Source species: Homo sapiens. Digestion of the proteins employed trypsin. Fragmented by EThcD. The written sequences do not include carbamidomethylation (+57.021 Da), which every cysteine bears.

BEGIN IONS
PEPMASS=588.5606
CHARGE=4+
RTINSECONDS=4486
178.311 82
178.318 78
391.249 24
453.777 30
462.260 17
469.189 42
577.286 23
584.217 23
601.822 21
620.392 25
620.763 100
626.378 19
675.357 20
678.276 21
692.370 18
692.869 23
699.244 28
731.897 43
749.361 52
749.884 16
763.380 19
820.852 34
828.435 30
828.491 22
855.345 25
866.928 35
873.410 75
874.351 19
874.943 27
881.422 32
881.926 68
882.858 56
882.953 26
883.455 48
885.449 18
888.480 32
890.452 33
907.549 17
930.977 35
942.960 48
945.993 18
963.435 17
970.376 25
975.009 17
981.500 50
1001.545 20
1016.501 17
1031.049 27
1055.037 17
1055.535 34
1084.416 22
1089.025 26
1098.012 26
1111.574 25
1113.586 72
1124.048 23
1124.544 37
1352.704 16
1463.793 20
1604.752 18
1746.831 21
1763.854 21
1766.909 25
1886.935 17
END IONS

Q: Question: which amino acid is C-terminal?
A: That is lysine (K).

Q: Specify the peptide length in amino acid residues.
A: The peptide has 21 residues.

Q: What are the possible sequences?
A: HHLGDDVVLFTTDGAHKTFLK (confident)

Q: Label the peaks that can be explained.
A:
981.500: c18²⁺
731.897: z13²⁺
866.928: c16²⁺
930.977: c17²⁺
1055.535: c19²⁺ M+1
890.452: c8
888.480: z16²⁺
1031.049: z19²⁺
620.392: z5
1111.574: c20²⁺
391.249: z3
577.286: c5
828.491: z7
601.822: z11²⁺
1001.545: z9+H
675.357: z12²⁺
1463.793: z13+H
945.993: z17²⁺
1055.037: c19²⁺
462.260: c4
1352.704: c12

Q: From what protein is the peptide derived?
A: Beta-galactosidase (GLB1, P16278), residues 209 to 229.

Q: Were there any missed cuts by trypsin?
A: The number of missed sites is 1: after K17.

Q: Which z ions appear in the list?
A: z3, z5, z7, z11, z12, z13, z16, z17 and z19.

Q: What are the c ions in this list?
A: c4, c5, c8, c12, c16, c17, c18, c19 and c20.